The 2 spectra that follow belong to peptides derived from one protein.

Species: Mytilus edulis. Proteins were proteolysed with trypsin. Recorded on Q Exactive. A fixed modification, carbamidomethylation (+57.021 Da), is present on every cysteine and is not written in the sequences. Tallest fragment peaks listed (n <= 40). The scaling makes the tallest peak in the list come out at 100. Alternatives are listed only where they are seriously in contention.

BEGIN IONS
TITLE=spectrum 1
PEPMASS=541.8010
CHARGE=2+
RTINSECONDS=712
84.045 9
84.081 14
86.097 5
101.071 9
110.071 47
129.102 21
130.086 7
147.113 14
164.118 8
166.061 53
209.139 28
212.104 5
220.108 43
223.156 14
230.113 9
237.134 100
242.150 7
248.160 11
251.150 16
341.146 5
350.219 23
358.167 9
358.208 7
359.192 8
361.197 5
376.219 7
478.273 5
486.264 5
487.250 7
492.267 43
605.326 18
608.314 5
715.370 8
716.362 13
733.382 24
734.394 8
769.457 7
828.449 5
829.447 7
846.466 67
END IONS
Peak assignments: 237.134 is b2+, 846.466 is y7+, 110.071 is immonium H, 492.267 is y8++, 209.139 is a2+, 733.382 is y6+, 350.219 is b3+, 129.102 is y1-H2O+, 605.326 is y5+, 251.150 is int. HL, 84.081 is immonium K-NH3, 223.156 is int. HL-CO, 147.113 is y1+, 716.362 is y6-NH3+, 248.160 is y2+, 101.071 is immonium Q, 230.113 is int. QT, 84.045 is immonium Q-NH3, 359.192 is y3-NH3+, 715.370 is y6-H2O+, 242.150 is int. LQ, 829.447 is y7-NH3+, 358.208 is y3-H2O+, 487.250 is y4-NH3+, 130.086 is y1-NH3+, 376.219 is y3+, 212.104 is int. QT-H2O, 86.097 is immonium L/I, 828.449 is y7-H2O+, 486.264 is y4-H2O+, 478.273 is b4+
Match: VHLQTQQTK
ID confidence: confident, 99%

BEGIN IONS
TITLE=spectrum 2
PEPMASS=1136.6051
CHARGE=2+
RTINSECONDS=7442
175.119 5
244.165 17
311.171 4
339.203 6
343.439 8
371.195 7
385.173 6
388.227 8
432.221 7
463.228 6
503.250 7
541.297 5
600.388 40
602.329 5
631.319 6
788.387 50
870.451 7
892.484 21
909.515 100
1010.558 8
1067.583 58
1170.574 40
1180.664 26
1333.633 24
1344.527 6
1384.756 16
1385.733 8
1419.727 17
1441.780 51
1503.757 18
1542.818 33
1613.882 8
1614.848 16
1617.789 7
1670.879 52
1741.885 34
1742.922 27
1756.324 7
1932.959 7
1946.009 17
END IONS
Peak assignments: 909.515 is y8+, 1067.583 is y10+, 1670.879 is y17+, 1441.780 is y14+, 600.388 is y5+, 1542.818 is y15+, 1180.664 is y11+, 892.484 is y8-NH3+, 1946.009 is y20+, 1384.756 is y13+, 388.227 is y3+, 1613.882 is y16+, 1010.558 is y9+, 870.451 is b11-H2O+, 602.329 is b7+, 175.119 is y1+
Match: VGVAGFAGATGGFIGTPPDLVNVR
ID confidence: confident, 99%

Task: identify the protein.
Protein HID1,Mitochondrial dicarboxylate carrier,Mitochondrial dicarboxylate transporter (MEDL_43904, A0A8S3TBQ1).

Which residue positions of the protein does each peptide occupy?
VHLQTQQTK (35-43), VGVAGFAGATGGFIGTPPDLVNVR (104-127).

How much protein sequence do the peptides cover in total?
The protein has 1084 residues and they cover 33 of them (3%).